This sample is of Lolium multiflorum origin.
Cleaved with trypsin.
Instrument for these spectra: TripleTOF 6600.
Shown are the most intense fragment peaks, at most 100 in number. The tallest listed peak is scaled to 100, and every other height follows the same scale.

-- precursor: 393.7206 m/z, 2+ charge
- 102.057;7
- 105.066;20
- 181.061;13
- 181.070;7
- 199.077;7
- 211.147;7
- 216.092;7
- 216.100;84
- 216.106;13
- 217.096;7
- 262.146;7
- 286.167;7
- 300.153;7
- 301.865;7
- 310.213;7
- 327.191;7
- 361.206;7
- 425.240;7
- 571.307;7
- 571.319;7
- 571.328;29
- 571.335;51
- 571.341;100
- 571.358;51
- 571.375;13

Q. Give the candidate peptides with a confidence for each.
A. SQPIVDK
Estimated confidence: 0.95
Also possible: none in contention

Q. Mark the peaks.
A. 199.08 [b2-NH3] | 211.15 [int PI] | 216.10 [b2] | 262.15 [y2] | 286.17 [y5^2] | 310.21 [int PIV] | 361.21 [y3] | 425.24 [int PIVD] | 571.34 [y5]

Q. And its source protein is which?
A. monodehydroascorbate reductase (NADH) (QYE76_032520, A0AAD8QVX2), residues 460 to 466 (other genes whose proteins hold it: 1).

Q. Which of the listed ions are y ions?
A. y2, y3 and y5.